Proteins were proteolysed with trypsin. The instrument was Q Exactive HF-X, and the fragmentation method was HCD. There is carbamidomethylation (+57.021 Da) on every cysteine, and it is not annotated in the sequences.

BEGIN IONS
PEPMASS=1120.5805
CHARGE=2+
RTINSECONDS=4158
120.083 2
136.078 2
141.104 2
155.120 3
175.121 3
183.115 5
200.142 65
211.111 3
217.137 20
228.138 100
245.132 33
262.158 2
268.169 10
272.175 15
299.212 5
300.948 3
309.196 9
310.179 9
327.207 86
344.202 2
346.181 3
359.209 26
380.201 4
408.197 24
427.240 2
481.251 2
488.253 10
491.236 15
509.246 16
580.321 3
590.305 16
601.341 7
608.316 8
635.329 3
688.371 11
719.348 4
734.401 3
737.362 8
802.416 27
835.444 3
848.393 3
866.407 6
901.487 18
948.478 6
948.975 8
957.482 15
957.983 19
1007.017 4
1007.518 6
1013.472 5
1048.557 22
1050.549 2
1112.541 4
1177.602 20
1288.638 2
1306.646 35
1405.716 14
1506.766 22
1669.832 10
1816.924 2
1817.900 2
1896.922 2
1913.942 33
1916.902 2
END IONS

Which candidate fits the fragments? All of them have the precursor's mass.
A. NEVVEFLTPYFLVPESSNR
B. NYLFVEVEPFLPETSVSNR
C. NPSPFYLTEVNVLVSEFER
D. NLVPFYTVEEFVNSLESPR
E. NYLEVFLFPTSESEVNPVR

D, which is NLVPFYTVEEFVNSLESPR. Matched b and y ions stand at 5 for A, 2 for B, 1 for C, 21 for D and 1 for E.

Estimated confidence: confident
Peak identities:
120.083: imm(F)
136.078: imm(Y)
175.121: y1
200.142: a2
211.111: b2-NH3
217.137: internal-PF-CO
228.138: b2
245.132: internal-PF
272.175: y2
299.212: a3
309.196: b3-H2O
310.179: b3-NH3
327.207: b3
344.202: internal-VPF
359.209: y3
408.197: internal-PFY
488.253: y4
509.246: internal-PFYT
601.341: y5
608.316: internal-PFYTV
688.371: y6
734.401: b6
737.362: internal-PFYTVE
802.416: y7
835.444: b7
901.487: y8
948.478: y16-H2O^2
948.975: y16-NH3^2
957.482: y16^2
957.983: y16^2+i
1007.017: y17^2
1007.518: y17^2+i
1048.557: y9
1177.602: y10
1288.638: y11-H2O
1306.646: y11
1405.716: y12
1506.766: y13
1669.832: y14
1896.922: y16-NH3
1913.942: y16